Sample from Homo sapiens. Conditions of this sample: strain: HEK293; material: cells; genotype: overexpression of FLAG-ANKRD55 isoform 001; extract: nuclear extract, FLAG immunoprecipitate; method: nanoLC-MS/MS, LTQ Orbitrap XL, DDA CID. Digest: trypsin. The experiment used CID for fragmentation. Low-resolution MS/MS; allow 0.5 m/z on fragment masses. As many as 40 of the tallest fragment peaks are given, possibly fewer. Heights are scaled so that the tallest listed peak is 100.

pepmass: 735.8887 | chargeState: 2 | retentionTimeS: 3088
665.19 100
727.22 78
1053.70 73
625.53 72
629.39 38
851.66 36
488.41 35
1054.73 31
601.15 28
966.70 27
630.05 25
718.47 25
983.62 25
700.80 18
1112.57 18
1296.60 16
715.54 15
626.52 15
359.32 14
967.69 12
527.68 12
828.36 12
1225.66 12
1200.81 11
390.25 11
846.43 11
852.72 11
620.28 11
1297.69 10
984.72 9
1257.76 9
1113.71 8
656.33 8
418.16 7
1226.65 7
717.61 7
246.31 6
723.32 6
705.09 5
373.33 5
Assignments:
  665.19 y12++
  727.22 p-H2O++
  1053.70 y9
  625.53 y5
  629.39 y11++
  851.66 y7
  488.41 y4
  1054.73 y9 isotope
  601.15 y10++
  966.70 y8
  983.62 b10
  700.80 y13++
  1112.57 b11
  715.54 b8-H2O
  626.52 y5 isotope
  359.32 y3
  967.69 y8 isotope
  527.68 y9++
  1225.66 b12
  1200.81 y10
  390.25 a5
  846.43 b9
  852.72 y7 isotope
  620.28 b7
  984.72 b10 isotope
  1257.76 y11
  1113.71 b11 isotope
  1226.65 b12 isotope
  246.31 y2
Best match: AAAGFSDIIHELAR (0.99)
Calculated monoisotopic mass: 1469.7627 Da; Precursor mass error: +0.1 ppm; Explained intensity: 86%; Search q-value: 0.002; Species: Homo sapiens; Neutral mass: 1469.763 Da; Cleavage: one end was not made by the enzyme; Order not fixed by the main ion series: A13-R14